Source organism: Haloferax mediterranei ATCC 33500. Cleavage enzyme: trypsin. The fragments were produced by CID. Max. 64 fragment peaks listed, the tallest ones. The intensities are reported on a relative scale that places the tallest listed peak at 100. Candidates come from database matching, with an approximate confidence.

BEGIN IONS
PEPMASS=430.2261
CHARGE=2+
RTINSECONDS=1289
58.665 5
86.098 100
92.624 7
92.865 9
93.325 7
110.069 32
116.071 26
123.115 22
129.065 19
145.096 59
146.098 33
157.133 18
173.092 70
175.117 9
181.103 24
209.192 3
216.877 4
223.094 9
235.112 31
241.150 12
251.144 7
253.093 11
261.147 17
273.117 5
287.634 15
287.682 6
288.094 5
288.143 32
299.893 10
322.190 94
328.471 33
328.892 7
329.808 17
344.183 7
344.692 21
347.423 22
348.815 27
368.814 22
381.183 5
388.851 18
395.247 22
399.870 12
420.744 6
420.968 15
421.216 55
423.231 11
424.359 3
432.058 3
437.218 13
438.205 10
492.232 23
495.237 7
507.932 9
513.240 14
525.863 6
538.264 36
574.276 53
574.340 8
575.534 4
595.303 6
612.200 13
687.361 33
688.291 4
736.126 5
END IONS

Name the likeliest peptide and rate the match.
TAIHDFR, probability 98%

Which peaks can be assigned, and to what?
86.098: L/I immonium; 322.190: y2; 173.092: b2; 145.096: a2; 421.216: p-H2O++; 574.276: y4; 538.264: b5; 687.361: y5; 110.069: H immonium; 437.218: y3; 423.231: b4; 253.093: int. HD; 175.117: y1; 344.183: y5++

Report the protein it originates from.
DJ-1/PfpI family protein (pfpI, I3R4A3), residues 48 to 54.